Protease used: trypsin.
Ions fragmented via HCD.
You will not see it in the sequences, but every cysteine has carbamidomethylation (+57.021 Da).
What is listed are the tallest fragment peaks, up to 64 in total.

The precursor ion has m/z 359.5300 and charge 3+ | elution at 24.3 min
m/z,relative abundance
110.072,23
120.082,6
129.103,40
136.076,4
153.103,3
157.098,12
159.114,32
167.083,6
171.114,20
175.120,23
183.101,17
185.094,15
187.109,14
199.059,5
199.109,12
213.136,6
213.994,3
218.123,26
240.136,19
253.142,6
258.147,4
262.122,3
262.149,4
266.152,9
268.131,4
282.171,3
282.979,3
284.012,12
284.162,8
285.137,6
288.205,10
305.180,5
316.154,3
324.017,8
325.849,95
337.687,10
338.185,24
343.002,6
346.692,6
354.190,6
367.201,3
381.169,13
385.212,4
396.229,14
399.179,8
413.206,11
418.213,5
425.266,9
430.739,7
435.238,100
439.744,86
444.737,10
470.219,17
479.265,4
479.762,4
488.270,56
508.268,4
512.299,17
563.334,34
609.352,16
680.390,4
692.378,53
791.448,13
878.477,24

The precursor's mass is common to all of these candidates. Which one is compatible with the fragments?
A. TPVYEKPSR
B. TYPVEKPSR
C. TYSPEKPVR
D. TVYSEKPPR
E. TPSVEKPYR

E, which is TPSVEKPYR. Per candidate, the matched b and y ions number 6 for A, 3 for B, 2 for C, 2 for D and 15 for E.

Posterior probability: 90%
Peak labels: [(136.076, "immonium Y"), (157.098, "int. PS-CO"), (159.114, "int. SV-CO"), (167.083, "int. PS-H2O"), (171.114, "a2"), (175.120, "y1"), (185.094, "int. PS"), (187.109, "int. SV"), (199.109, "b2"), (218.123, "y3 2+"), (258.147, "a3"), (266.152, "int. PSV-H2O"), (268.131, "b3-H2O"), (282.171, "y4 2+"), (284.162, "int. PSV"), (316.154, "int. SVE"), (325.849, "y8 3+"), (337.687, "y5-H2O 2+"), (338.185, "y2"), (346.692, "y5 2+"), (367.201, "b4-H2O"), (385.212, "b4"), (396.229, "y6 2+"), (413.206, "int. PSVE"), (418.213, "y3-NH3"), (430.739, "y7-H2O 2+"), (435.238, "y3"), (439.744, "y7 2+"), (479.265, "y8-H2O 2+"), (479.762, "y8-NH3 2+"), (488.270, "y8 2+"), (563.334, "y4"), (692.378, "y5"), (791.448, "y6"), (878.477, "y7")]